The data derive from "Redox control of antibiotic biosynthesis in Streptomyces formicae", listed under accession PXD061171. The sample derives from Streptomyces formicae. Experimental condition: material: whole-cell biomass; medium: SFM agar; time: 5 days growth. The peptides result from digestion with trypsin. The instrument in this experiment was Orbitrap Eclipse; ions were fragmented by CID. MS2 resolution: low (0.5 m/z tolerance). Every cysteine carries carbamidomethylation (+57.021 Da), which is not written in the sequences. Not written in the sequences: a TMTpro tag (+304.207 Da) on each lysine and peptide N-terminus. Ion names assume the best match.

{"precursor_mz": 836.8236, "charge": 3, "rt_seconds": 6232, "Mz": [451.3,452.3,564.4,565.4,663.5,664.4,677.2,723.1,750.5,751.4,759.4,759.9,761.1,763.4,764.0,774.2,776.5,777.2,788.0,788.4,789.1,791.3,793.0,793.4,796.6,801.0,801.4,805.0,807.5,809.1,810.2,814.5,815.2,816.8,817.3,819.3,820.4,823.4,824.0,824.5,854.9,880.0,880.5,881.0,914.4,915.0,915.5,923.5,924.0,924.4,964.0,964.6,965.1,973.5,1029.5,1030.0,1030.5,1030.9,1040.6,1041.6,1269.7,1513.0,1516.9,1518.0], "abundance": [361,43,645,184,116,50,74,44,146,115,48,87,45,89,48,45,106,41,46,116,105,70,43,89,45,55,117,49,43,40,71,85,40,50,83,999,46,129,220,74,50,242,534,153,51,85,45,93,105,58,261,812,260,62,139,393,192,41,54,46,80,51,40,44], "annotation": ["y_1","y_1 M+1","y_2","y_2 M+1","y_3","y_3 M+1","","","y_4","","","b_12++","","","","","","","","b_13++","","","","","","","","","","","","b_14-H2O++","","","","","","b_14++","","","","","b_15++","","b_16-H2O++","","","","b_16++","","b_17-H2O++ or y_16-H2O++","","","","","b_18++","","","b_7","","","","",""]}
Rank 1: TGTYLSIGTTAFGAISVLK
Match confidence: fairly confident, 90%
Elemental formula: C103[13C]14H192N22[15N]4O33 | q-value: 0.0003 | Neutral mass: 2507.449 Da | Order not shown by the fragments: T1-I7, G8-F12